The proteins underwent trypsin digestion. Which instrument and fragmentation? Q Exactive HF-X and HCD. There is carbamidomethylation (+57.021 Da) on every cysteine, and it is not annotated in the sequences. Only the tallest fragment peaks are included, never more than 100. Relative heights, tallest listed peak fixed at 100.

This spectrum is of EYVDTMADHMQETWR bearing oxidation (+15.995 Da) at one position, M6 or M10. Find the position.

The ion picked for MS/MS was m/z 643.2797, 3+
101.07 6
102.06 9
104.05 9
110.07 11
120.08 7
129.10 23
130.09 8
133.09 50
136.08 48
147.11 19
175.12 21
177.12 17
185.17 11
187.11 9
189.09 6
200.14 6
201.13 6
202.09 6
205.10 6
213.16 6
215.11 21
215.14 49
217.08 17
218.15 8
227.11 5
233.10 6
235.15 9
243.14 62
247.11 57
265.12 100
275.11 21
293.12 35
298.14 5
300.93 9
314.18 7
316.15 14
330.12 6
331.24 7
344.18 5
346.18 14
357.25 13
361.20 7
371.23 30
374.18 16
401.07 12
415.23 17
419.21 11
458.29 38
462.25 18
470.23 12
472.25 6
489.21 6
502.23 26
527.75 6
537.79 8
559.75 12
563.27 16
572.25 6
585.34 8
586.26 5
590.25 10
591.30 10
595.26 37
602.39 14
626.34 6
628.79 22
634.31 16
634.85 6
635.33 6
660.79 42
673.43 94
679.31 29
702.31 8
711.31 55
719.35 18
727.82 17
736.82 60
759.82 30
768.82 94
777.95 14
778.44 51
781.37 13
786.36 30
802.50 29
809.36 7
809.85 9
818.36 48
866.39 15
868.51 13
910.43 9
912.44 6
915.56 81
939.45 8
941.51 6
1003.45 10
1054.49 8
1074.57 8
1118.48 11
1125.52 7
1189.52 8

The location is M10: EYVDTMADHM(+15.99)QETWR. The ions y_7 2+ at 502.23, y_9 2+ at 595.26 and y_6 at 866.39 fit M10 and not M6.

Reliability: near certain, 99%
Fragment annotation: 101.07 imm. Q, 102.06 a_1, 104.05 imm. M, 110.07 imm. H, 136.08 imm. Y, 175.12 y_1, 265.12 a_2, 275.11 b_2-H2O, 293.12 b_2, 298.14 int. VDT-H2O, 316.15 int. VDT, 361.20 y_2, 374.18 b_3-H2O, 462.25 y_3, 470.23 y_7-CH4SO 2+, 489.21 b_4-H2O, 502.23 y_7 2+, 527.75 y_8-CH4SO 2+, 559.75 y_8 2+, 563.27 y_9-CH4SO 2+, 586.26 y_9-H2O 2+, 590.25 b_5-H2O, 595.26 y_9 2+, 628.79 y_10-CH4SO 2+, 660.79 y_10 2+, 679.31 y_11-CH4SO 2+, 702.31 y_11-H2O 2+, 711.31 y_11 2+, 719.35 y_5, 736.82 y_12-CH4SO 2+, 759.82 y_12-H2O 2+, 768.82 y_12 2+, 786.36 y_13-CH4SO 2+, 818.36 y_13 2+, 866.39 y_6, 1003.45 y_7, 1054.49 y_8-CH4SO, 1118.48 y_8, 1125.52 y_9-CH4SO, 1189.52 y_9